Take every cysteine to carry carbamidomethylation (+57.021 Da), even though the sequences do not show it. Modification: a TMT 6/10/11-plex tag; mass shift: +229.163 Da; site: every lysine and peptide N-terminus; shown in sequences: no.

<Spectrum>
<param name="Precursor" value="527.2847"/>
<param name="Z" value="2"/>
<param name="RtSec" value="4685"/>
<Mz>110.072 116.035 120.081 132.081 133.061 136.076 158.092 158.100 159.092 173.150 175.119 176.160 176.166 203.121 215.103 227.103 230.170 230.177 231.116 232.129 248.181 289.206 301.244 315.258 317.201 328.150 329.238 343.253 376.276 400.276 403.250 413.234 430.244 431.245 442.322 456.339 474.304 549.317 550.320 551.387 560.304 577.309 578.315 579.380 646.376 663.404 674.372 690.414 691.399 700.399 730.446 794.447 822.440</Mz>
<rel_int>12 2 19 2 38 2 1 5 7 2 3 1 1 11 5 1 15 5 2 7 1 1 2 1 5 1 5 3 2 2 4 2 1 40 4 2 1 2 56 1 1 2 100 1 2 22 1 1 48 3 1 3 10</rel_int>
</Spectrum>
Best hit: SNFIMVN
Assignment confidence: confident
PTMs: only the fixed ones | Monoisotopic mass: 1052.5528 Da | Mass error: +2.0 ppm | Intensity explained: 83% | Cleavages seen: 6 of 6 | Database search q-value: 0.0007 | Measured neutral mass: 1052.555 Da | Residues whose order the peaks leave open: none
Assignments: 578.315 -> b3, 550.320 -> a3, 691.399 -> b4, 431.245 -> b2, 133.061 -> y1, 663.404 -> a4, 120.081 -> imm F, 230.170 -> tag ion, 203.121 -> MV-CO internal, 822.440 -> b5, 232.129 -> y2, 317.201 -> b1, 215.103 -> y2-NH3, 403.250 -> a2, 794.447 -> a5, 231.116 -> MV internal, 413.234 -> b2-H2O, 116.035 -> y1-NH3, 674.372 -> b4-NH3, 289.206 -> a1, 560.304 -> b3-H2O

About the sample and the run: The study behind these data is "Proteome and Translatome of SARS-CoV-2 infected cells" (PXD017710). The specimen is from Homo sapiens. Protein cleavage by trypsin. Instrument = Q Exactive HF; fragmentation = HCD.